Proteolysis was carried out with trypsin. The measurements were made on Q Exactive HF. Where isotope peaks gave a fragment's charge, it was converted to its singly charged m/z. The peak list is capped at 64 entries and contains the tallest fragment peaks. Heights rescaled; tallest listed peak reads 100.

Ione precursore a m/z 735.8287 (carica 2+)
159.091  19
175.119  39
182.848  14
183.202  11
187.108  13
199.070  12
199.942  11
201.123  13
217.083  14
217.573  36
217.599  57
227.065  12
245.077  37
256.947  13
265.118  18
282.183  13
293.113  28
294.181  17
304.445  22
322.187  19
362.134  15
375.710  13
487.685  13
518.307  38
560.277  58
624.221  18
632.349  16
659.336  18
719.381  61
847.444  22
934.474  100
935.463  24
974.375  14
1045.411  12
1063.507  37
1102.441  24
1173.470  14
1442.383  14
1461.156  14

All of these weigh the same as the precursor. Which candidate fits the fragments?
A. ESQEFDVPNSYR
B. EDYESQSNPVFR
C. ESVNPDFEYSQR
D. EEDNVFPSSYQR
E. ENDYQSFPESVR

B, sequence EDYESQSNPVFR.

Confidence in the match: very high
Assignments:
ion	m/z
y8+	934.474
y6+	719.381
y1+	175.119
y4+	518.307
b2+	245.077
y9+	1063.507
internal YE	293.113
y7+	847.444
y2+	322.187
internal YE-CO	265.118
b5+	624.221
y5+	632.349
a2+	217.083
b2-H2O+	227.065